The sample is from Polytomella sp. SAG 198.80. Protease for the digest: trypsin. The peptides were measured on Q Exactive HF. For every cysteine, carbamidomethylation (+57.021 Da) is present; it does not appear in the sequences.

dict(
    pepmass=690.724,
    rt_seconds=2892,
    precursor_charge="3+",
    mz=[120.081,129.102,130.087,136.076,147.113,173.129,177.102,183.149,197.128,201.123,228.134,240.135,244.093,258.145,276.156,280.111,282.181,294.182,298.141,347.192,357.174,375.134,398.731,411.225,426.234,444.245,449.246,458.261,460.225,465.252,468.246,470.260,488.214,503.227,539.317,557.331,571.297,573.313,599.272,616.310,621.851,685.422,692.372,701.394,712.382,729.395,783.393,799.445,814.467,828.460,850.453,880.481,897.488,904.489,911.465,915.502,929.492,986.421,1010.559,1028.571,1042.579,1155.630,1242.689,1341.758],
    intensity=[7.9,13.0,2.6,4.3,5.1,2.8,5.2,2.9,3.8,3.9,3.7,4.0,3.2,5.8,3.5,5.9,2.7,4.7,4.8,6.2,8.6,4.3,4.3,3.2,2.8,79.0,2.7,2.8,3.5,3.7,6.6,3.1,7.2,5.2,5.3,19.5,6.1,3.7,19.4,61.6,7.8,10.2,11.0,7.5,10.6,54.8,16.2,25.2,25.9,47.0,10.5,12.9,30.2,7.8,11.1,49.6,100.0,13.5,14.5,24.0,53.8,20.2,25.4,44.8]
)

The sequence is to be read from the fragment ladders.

In neutral form, the 3+ precursor at m/z 690.724 has a mass of 2069.150 Da.

y ladder, starting at 19.018 for water plus a proton, read from the C-terminus:
y1 147.113: +128.095 = K
y2 276.156: +129.043 = E
y3 347.192: +71.036 = A
y4 444.245: +97.053 = P
y5 557.331: +113.086 = L/I
y6 685.422: +128.091 = K
y7 814.467: +129.045 = E
y8 929.492: +115.025 = D
y9 1042.579: +113.087 = L/I
y11 1242.689: +200.110 = a gap consistent with L/I + S, or T + V
y12 1341.758: +99.069 = V
From the last y ion to the intact peptide (MH+): 728.40 = a stretch of undetermined residues

In the b series, reading runs from the N-terminus and begins at a proton (1.007):
b ion 503.227: +502.220 = a stretch of undetermined residues
b ion 616.310: +113.083 = L/I
b ion 729.395: +113.085 = L/I
b ion 828.460: +99.065 = V
b ion 915.502: +87.042 = S
b ion 1028.571: +113.069 = L/I

Putting the steps together: (502.220 Da)LLVSLLDEKLPAEK. This is not a full sequence. Leu and Ile weigh the same, so both are written L.

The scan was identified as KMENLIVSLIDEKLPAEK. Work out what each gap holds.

- KMEN: calculated 502.221, observed 502.220
The peptide's calculated mass is 2069.144 Da.

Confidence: firm
Explained peaks: y1-H2O = 129.10; y1-NH3 = 130.09; y1 = 147.11; internal-SL-CO = 173.13; internal-SL = 201.12; internal-NL = 228.13; internal-EN = 244.09; y2-H2O = 258.15; y2 = 276.16; internal-LPA = 282.18; internal-PAE = 298.14; y3 = 347.19; internal-ENL = 357.17; internal-MEN = 375.13; y7-H2O(2+) = 398.73; internal-LPAE = 411.23; y4-H2O = 426.23; y4 = 444.25; b8-H2O(2+) = 449.25; y8(2+) = 465.25; internal-ENLI = 470.26; internal-MENL = 488.21; b4 = 503.23; y5-H2O = 539.32; y5 = 557.33; b5 = 616.31; y11(2+) = 621.85; y6 = 685.42; b6 = 729.40; y7 = 814.47; b7 = 828.46; b8-H2O = 897.49; b8 = 915.50; y8 = 929.49; b9-H2O = 1010.56; b9 = 1028.57; y9 = 1042.58; y11 = 1242.69; y12 = 1341.76